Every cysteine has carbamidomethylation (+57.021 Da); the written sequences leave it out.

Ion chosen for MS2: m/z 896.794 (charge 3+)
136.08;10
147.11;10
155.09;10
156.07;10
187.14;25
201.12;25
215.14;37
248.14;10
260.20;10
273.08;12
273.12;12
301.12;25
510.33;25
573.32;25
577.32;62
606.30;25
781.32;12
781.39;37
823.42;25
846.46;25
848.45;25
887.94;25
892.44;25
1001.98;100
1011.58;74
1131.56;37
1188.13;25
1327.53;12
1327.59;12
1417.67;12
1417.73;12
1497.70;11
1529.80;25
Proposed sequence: TIVLTSAPGAFTPTCTEQHVPGYLK
Estimated probability: 0.90
Close rivals: nothing close
Molecular formula: C121H190N30O37S
Theoretical neutral mass: 2687.3629 Da
Cleavages seen: 6 of 24
Observed mass: 2687.360 Da
Peak annotations: Imm-Y = 136.08, y1 = 147.11, b2 = 215.14, y2 = 260.20, b5-H2O = 510.33, y5 = 577.32, y18^2 = 1001.98, y21^2 = 1131.56

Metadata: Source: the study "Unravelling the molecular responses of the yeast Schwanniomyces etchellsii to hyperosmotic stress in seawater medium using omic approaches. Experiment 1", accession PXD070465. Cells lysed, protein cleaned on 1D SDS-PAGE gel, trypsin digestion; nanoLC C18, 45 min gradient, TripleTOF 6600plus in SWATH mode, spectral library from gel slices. Sample details: organism: Schwanniomyces etchellsii; strain: CECT 11406; material: yeast cells. Protease: trypsin. Acquired on TripleTOF 6600+.